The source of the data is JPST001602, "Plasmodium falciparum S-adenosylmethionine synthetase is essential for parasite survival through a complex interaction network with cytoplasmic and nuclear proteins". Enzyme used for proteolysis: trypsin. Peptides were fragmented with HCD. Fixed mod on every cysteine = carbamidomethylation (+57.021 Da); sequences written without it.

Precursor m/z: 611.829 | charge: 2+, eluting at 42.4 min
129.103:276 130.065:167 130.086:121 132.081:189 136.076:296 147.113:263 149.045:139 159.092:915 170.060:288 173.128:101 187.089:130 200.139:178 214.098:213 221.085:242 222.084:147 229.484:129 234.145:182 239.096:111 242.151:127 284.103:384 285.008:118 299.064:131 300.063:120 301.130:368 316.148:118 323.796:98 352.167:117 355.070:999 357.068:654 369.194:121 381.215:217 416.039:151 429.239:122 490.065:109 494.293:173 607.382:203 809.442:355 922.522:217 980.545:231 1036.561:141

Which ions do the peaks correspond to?
147.113 y1; 234.145 y2; 381.215 y3; 494.293 y4; 607.382 y5; 809.442 y7; 922.522 y8; 1036.561 y9; 301.130 b2; 129.103 y1-H2O; 130.086 y1-NH3; 284.103 b2-NH3; 159.092 imm W

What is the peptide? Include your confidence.
WNISDILFSK - 99%